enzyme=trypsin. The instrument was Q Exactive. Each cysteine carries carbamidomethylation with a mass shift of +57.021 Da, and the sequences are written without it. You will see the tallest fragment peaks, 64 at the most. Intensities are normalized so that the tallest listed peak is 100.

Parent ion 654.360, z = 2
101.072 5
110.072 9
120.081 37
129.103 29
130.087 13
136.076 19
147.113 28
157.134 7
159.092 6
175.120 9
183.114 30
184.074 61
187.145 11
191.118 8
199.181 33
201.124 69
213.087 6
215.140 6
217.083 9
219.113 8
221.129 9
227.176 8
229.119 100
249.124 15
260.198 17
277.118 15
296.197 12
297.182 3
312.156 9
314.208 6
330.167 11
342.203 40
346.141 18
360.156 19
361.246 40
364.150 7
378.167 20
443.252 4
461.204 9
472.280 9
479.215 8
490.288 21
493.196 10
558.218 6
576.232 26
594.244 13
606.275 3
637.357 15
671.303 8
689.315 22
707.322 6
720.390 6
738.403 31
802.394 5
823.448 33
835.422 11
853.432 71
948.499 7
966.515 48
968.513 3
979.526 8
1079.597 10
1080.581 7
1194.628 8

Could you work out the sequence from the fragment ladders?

A neutral mass of 1306.705 Da follows from the precursor at m/z 654.360 with charge 2+.

The y series goes from the C-terminus, and its starting value is water plus a proton (19.018):
y1 147.113: +128.095 = K
y2 260.198: +113.085 = L/I
y3 361.246: +101.048 = T
y4 490.288: +129.042 = E
y5 637.357: +147.069 = F
y6 738.403: +101.046 = T
y7 853.432: +115.029 = D
y8 966.515: +113.083 = L/I
y9 1079.597: +113.082 = L/I
y10 1194.628: +115.031 = D
Last y ion to whole peptide (MH+): 113.08 = L/I

Start at 1.007 (a proton) and follow the b series from the N-terminus:
b2 229.119: +228.112 = a gap that may be D + L/I, or E + V, or M + P (this step gives no order)
b3 342.203: +113.084 = L/I

The match is the peptide LDILDTFETIK. Its calculated mass is 1306.702 Da. The mass differences alone cannot distinguish L from I.

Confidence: 99%
Interpreted peaks:
  120.081 immonium F
  129.103 y1-H2O
  130.087 y1-NH3
  147.113 y1
  187.145 internal TI-CO
  199.181 internal IL-CO
  201.124 a2
  215.140 internal TI
  217.083 internal DT
  221.129 internal TF-CO
  227.176 internal IL
  229.119 b2
  249.124 internal TF
  260.198 y2
  277.118 internal FE
  312.156 internal LDT-H2O
  314.208 a3
  330.167 internal LDT
  342.203 b3
  346.141 internal DTF-H2O
  360.156 internal TFE-H2O
  361.246 y3
  364.150 internal DTF
  378.167 internal TFE
  443.252 internal ILDT
  472.280 y4-H2O
  479.215 internal TFET
  490.288 y4
  493.196 internal DTFE
  637.357 y5
  720.390 y6-H2O
  738.403 y6
  835.422 y7-H2O
  853.432 y7
  948.499 y8-H2O
  966.515 y8
  1079.597 y9
  1194.628 y10